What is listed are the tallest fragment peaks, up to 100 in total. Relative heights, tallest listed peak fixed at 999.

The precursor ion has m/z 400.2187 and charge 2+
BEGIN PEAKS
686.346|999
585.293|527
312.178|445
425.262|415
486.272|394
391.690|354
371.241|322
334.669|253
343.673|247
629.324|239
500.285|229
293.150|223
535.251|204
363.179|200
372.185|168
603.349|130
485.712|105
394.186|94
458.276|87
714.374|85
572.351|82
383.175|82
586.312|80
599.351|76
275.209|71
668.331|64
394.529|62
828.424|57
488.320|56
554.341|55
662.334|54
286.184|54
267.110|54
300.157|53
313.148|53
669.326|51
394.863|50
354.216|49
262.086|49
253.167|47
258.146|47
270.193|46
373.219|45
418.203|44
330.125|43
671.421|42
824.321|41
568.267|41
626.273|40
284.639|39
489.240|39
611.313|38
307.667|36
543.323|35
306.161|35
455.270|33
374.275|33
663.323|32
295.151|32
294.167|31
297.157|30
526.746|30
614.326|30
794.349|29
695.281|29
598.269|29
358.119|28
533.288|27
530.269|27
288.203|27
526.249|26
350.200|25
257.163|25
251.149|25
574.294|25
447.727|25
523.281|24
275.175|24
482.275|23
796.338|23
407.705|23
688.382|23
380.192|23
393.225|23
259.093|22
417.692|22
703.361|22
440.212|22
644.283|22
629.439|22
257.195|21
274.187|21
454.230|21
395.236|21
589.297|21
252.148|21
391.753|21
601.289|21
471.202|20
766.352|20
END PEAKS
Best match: LGEEPVR, very strong, 98%
Chemical formula: C34H58N10O12 | Precursor mass error: -0.9 ppm | Explained intensity: 31% | Backbone bonds with an ion: 5 of 6 | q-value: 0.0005 | Measured neutral mass: 798.423 Da
Fragment annotation: 257.163 y2-NH3 | 274.187 y2 | 300.157 b3 | 306.161 y5-H2O++ | 334.669 y6-H2O++ | 343.673 y6++ | 354.216 y3-NH3 | 371.241 y3 | 482.275 y4-H2O | 500.285 y4 | 526.249 b5 | 611.313 y5-H2O | 629.324 y5 | 668.331 y6-H2O | 669.326 y6-NH3 | 686.346 y6

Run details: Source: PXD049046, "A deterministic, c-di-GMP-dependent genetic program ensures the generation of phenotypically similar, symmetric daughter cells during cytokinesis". The sample analysed here came from Myxococcus xanthus. Cells with biotin 100 µM and cephalexin 35 µg/ml for 4 h; RIPA lysis, streptavidin bead enrichment, on-bead trypsin digest, C18 desalting; nanoLC C18 40 min gradient, Orbitrap Exploris 480, data-dependent acquisition. Digest: trypsin. Instrument: Orbitrap Exploris 480; fragmentation: HCD.